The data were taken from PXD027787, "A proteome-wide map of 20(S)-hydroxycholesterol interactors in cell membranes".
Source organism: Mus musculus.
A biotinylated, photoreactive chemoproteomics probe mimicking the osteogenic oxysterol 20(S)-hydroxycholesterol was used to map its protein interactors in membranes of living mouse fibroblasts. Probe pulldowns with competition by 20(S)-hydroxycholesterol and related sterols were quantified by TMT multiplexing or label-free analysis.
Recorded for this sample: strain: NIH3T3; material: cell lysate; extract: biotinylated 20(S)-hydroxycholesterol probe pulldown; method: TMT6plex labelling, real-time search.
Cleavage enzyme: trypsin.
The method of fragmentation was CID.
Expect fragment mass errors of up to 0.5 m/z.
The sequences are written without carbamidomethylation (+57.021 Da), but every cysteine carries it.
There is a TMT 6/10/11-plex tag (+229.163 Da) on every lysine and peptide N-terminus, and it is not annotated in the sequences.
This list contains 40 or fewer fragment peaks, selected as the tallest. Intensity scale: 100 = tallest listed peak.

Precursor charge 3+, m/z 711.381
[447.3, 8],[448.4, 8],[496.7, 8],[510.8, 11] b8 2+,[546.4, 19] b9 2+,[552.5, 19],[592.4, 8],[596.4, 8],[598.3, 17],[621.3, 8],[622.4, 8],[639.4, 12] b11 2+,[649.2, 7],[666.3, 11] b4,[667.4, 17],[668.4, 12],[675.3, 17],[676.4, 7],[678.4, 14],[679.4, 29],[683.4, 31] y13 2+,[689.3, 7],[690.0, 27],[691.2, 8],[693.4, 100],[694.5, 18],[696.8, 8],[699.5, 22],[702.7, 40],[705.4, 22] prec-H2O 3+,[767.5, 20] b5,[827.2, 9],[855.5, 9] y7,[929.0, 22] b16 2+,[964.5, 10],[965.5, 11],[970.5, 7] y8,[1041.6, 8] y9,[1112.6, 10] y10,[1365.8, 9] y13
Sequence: DIAHTPGVAADLSHIETR
Est. probability: 0.90
PTMs: only the fixed ones
Elemental formula: C89[13C]4H151N26[15N]O30
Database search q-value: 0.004
Protein: Malate dehydrogenase, mitochondrial (Mdh2, P08249)
Residues: 57-74
Taxon: Mus musculus
Peptide ends: one end was not made by the enzyme
Stretches of unproven order: D1-H4, P6-V8, L12-E16, T17-R18